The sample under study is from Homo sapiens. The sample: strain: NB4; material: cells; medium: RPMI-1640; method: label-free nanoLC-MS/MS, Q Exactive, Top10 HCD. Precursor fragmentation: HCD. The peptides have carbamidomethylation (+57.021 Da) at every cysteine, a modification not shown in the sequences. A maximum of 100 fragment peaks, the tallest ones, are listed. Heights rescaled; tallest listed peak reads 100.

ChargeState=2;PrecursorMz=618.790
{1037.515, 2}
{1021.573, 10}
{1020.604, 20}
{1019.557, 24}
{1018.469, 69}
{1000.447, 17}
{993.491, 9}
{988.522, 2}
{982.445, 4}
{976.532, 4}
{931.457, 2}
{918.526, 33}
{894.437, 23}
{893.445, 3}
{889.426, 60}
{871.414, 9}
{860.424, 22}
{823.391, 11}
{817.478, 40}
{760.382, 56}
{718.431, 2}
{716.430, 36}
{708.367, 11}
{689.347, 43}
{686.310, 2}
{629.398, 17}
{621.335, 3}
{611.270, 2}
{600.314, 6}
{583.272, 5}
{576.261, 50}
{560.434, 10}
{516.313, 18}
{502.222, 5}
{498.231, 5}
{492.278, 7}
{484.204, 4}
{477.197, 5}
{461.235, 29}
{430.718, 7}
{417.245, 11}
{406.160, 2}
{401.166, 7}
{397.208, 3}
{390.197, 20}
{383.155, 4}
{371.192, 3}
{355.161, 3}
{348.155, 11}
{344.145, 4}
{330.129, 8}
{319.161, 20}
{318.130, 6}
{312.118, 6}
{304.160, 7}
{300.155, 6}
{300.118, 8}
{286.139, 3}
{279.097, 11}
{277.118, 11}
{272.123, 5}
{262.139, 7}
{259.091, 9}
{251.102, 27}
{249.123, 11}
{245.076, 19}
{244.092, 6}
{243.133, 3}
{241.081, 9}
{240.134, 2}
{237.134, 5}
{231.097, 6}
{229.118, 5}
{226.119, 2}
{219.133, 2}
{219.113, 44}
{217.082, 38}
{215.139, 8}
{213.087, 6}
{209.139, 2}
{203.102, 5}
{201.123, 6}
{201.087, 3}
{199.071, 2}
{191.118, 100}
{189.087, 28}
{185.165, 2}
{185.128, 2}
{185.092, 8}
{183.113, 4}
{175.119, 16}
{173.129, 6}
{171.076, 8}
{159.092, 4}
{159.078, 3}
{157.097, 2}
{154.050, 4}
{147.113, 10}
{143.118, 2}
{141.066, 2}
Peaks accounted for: y1 +K = 147.113; y2 +D = 262.139; y3 +G = 319.161; y4 +A = 390.197; y5 +A = 461.235; y6 +D = 576.261; y7 +L = 689.347; y8 +A = 760.382; y9 +E = 889.426; y10 +Q(+0.98) = 1018.469; y11(2+) +F = 583.272; b2 +AF = 219.113; b3 +Q(+0.98) = 348.155; b4 +E = 477.197; y9-18 = 871.414; a2 = 191.118; AL internal = 185.128; EA internal = 201.087; LD-28 internal = 201.123; LD internal = 229.118; Q(+0.98)E-28 internal = 231.097; Q(+0.98)E-18 internal = 241.081; AGD internal = 244.092; FQ(+0.98)-28 internal = 249.123; Q(+0.98)E internal = 259.091; FQ(+0.98) internal = 277.118; ALD internal = 300.155; Q(+0.98)EA-18 internal = 312.118; Q(+0.98)EA internal = 330.129; ALDA internal = 371.192; FQ(+0.98)E internal = 406.160
Candidates, best first:
1) AFQ(+0.98)EALDAAGDK, probability 99%
Modifications: deamidation on Q3 | Molecular formula: C53H81N13O21 | Calculated mass: 1235.5670 Da | Organism: Homo sapiens
Probably co-isolated: SETTTSLVLER, 2+, precursor 618.33. Ions: y1 = 175.119; b2 = 217.082; y2 = 304.160; b3 = 318.130; y3 = 417.245; y4 = 516.313; y5 = 629.398; y6 = 716.430; y7 = 817.478; y8 = 918.526